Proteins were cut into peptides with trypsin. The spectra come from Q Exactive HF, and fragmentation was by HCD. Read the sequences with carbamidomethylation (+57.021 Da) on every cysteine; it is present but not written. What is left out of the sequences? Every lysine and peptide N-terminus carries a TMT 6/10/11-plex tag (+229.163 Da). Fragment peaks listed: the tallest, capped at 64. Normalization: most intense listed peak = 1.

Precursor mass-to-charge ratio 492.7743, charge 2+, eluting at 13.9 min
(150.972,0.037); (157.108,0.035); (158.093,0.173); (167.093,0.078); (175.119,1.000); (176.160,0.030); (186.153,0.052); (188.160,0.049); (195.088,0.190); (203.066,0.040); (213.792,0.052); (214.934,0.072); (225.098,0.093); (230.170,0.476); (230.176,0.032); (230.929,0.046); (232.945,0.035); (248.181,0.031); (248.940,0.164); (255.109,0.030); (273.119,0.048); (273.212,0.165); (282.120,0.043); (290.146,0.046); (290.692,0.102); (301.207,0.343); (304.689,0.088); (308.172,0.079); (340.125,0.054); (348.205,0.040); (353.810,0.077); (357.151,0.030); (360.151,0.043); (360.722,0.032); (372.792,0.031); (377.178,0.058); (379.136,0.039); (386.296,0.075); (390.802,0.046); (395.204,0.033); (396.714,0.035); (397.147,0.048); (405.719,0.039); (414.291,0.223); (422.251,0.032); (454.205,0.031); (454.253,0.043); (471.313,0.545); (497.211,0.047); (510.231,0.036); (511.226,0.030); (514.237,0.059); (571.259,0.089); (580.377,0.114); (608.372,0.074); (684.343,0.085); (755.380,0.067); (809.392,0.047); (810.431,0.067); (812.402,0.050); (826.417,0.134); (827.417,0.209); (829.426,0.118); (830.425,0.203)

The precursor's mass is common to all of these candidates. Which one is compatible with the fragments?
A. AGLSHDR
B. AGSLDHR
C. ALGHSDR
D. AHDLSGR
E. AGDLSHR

Answer: C (ALGHSDR).

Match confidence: almost certain, 99%
Fragment assignments: y1 175.119, y2 290.146, y3 377.178, y4 514.237, y5 571.259, y6 684.343, b1 301.207, b2 414.291, b3 471.313, b4 608.372, b4 2+ 304.689, b5 2+ 348.205, b6 810.431, b6 2+ 405.719, y1-H2O 157.108, y1-NH3 158.093, y2-NH3 273.119, y3-NH3 360.151, y4-NH3 497.211, b6-H2O 2+ 396.714, a1 273.212, a2 386.296, a4 580.377, internal GH-CO 167.093, internal GH 195.088, internal SD 203.066, internal HS 225.098, internal GHS 282.120, internal LGH 308.172, internal HSD 340.125, internal LGHS 395.204, internal GHSD 397.147, intact tag 230.170